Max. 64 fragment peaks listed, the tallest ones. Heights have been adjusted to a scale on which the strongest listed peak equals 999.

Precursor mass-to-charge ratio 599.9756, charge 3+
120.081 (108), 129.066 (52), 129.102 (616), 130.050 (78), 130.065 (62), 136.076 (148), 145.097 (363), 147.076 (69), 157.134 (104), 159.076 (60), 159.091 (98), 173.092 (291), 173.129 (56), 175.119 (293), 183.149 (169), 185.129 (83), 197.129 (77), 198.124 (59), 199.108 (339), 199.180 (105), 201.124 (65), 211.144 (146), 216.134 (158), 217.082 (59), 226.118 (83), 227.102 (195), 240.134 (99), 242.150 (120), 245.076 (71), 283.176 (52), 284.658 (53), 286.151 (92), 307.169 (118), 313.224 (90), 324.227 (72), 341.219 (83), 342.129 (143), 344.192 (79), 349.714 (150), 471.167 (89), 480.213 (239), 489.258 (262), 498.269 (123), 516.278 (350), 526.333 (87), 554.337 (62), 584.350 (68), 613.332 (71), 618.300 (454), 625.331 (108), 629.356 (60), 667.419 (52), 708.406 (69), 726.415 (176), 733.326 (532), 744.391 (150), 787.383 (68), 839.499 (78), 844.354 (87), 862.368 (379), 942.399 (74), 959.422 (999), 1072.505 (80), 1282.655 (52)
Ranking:
1) TASKQPLLPEDEWQR, probability 0.99
Modified residues: none | Intensity explained: 69% | Cleavages seen: 10 of 14 | Precursor neutral mass: 1796.905 Da | Order not fixed by the main ion series: T1-A2, S3-Q5, W13-Q14
Identified fragments:
- a2+, 145.097
- int. AS, 159.076
- imm. W, 159.091
- b2+, 173.092
- y1+, 175.119
- int. PL-CO, 183.149
- int. QP-CO, 198.124
- int. PE-CO, 199.108
- int. PL, 211.144
- int. SK, 216.134
- int. ED-CO, 217.082
- int. QP, 226.118
- int. PE, 227.102
- int. ED, 245.076
- y2-NH3+, 286.151
- b6++, 307.169
- int. PLL, 324.227
- int. PED, 342.129
- int. SKQ, 344.192
- y7++, 480.213
- y3+, 489.258
- b5-H2O+, 498.269
- b5+, 516.278
- b6+, 613.332
- y4+, 618.300
- b7-H2O+, 708.406
- b7+, 726.415
- y5+, 733.326
- b8+, 839.499
- y6-H2O+, 844.354
- y6+, 862.368
- y7-NH3+, 942.399
- y7+, 959.422
- y8+, 1072.505

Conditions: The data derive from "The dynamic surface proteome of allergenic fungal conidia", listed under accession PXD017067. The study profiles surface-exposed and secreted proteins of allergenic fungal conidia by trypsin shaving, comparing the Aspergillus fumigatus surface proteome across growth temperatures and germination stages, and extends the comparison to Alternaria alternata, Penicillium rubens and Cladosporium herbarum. The sample: organism: Alternaria alternata; material: resting conidia. The sample was digested using trypsin. The data come from Q Exactive.